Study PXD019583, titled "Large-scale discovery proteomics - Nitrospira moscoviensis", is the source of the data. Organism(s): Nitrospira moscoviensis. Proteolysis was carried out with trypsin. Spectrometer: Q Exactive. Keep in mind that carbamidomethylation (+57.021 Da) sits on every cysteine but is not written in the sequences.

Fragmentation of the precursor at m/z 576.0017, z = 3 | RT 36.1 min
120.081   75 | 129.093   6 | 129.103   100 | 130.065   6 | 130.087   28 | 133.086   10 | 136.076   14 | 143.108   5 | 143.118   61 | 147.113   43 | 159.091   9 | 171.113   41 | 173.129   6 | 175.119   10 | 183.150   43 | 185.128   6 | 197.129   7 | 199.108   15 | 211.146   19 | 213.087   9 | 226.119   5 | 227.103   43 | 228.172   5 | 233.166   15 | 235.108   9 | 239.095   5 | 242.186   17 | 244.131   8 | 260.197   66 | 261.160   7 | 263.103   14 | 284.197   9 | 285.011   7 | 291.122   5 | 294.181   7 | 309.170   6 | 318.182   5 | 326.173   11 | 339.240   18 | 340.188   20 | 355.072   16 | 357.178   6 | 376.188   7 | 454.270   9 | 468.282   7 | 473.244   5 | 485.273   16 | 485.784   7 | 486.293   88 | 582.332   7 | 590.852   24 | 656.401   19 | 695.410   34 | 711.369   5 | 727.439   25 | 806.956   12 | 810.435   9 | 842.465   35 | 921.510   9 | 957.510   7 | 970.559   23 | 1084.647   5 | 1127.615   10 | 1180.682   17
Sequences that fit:
1. LGIFDPLKDAGLPELK	0.99
Molecular formula: C81H132N18O23 | Mass error: +6.9 ppm | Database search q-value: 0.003 | Organism: Nitrospira moscoviensis | Neutral mass: 1724.983 Da | Residues the ladder does not order: F4-D5, P6-L7, P13-E14
Fragment assignments: 120.081 (imm(F)) | 129.103 (y1-H2O) | 130.087 (y1-NH3) | 143.118 (a2) | 147.113 (y1) | 171.113 (b2) | 183.150 (internal-PL-CO) | 199.108 (internal-PE-CO) | 211.146 (internal-PL) | 213.087 (internal-DP) | 227.103 (internal-PE) | 233.166 (internal-IF-CO) | 235.108 (internal-FD-CO) | 242.186 (y2-H2O) | 244.131 (internal-KD) | 260.197 (y2) | 261.160 (internal-IF) | 263.103 (internal-FD) | 284.197 (b3) | 318.182 (internal-GIF) | 326.173 (internal-DPL) | 339.240 (internal-PLK) | 340.188 (internal-LPE) | 357.178 (internal-DAGL) | 376.188 (internal-IFD) | 454.270 (internal-DPLK) | 468.282 (y4-H2O) | 473.244 (internal-IFDP) | 485.784 (y9^2+) | 486.293 (y4) | 582.332 (y11-NH3^2+) | 590.852 (y11^2+) | 656.401 (y6) | 727.439 (y7) | 806.956 (y15^2+) | 842.465 (y8) | 970.559 (y9) | 1127.615 (b11) | 1180.682 (y11)